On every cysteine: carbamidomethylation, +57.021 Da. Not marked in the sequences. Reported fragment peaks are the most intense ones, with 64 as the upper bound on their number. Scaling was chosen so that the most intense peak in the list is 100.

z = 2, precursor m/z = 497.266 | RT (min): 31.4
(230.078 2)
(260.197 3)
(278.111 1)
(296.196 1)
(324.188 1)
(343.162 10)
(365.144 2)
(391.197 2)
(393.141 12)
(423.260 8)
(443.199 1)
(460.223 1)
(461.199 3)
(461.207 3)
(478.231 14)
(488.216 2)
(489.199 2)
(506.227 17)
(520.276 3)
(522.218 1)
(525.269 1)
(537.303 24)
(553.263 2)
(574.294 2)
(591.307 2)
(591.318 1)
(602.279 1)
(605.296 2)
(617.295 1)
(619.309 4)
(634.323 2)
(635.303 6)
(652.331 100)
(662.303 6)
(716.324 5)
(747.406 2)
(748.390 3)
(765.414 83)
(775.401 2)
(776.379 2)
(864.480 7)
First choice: EVIDNYLK
Est. probability: 50%
Next best: EVIDNYIK 50%
Mass alone cannot separate the I and L versions.
Measured neutral mass: 992.517 Da
Fragment ions, taking the likeliest candidate: 652.331 -> y5; 765.414 -> y6; 537.303 -> y4; 506.227 -> internal IDNY; 393.141 -> internal DNY; 343.162 -> internal IDN; 423.260 -> y3; 864.480 -> y7; 635.303 -> y5-NH3; 716.324 -> b6-H2O; 748.390 -> y6-NH3; 260.197 -> y2; 520.276 -> y4-NH3; 553.263 -> b5-H2O; 634.323 -> y5-H2O; 230.078 -> internal DN; 747.406 -> y6-H2O; 391.197 -> internal NYL; 324.188 -> b3-H2O

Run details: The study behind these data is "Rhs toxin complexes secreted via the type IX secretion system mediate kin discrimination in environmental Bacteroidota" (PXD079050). Sample organism: Chryseobacterium nematophagum. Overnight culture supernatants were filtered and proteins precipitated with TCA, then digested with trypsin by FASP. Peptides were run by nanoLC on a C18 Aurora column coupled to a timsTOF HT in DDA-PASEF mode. Sample details: material: culture supernatant (secreted proteins); time: overnight culture; extract: TCA precipitation. Digestion protease: trypsin. Instrument = timsTOF HT.